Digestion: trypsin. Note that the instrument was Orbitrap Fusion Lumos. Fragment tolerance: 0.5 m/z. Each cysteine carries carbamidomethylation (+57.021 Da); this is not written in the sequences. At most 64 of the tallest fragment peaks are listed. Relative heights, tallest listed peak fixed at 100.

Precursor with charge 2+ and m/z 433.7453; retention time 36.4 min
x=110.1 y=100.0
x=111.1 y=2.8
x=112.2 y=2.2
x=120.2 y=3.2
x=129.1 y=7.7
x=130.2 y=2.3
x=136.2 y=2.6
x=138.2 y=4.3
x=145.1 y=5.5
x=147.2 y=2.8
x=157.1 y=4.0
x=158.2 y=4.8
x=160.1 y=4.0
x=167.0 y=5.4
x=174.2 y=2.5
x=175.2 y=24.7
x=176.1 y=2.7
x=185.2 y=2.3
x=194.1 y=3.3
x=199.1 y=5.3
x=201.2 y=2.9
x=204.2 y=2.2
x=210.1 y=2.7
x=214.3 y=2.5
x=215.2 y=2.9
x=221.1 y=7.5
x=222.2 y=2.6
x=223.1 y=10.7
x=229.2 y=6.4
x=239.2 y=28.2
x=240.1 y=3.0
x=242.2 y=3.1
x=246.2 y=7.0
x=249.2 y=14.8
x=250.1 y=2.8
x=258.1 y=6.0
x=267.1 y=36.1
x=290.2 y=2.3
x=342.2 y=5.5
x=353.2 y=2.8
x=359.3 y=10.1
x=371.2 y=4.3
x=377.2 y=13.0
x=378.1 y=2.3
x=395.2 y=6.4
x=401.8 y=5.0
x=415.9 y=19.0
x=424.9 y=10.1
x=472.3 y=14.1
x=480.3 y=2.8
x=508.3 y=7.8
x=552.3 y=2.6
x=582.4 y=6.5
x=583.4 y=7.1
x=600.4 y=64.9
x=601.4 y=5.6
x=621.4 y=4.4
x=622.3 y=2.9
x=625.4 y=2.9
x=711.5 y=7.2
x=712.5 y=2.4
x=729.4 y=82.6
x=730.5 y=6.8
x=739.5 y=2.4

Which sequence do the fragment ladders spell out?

The precursor sits at m/z 433.7453 with charge 2+, so the neutral mass is 865.476 Da.

y-ion ladder, read starting at the C-terminus, from H2O plus a proton (19.018):
y1 175.2: +156.2 = R
y2 246.2: +71.0 = A
y3 359.3: +113.1 = L/I
y4 472.3: +113.0 = L/I
y5 600.4: +128.1 = K/Q
y6 729.4: +129.0 = E
Step from the final y ion to the whole peptide (MH+): 137.1 = H

Here is the b series, read from the N-terminus and starting from a proton (1.007):
b2 267.1: +266.1 = maybe E + H; order not shown
b3 395.2: +128.1 = K/Q
b4 508.3: +113.1 = L/I
b5 621.4: +113.1 = L/I
MH+ minus water minus the last b ion: 227.1 = maybe A + R, or K/Q + V, or L/I + N; order not shown

For the matched peptide, HEQILAR, the calculated mass is 865.477 Da. The masses do not tell L from I or K from Q, so that choice is not read from the ladders.

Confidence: 0.99
Peak identities: y1 175.2; y2 246.2; y3 359.3; y4 472.3; y5 600.4; y6 729.4; b2 267.1; b3 395.2; b4 508.3; b5 621.4; y3-NH3 342.2; y5-NH3 583.4; y6-H2O 711.5; b2-H2O 249.2; b3-H2O 377.2; a2 239.2; a4 480.3; p-H2O++ 424.9; y5 isotope 601.4; y6 isotope 730.5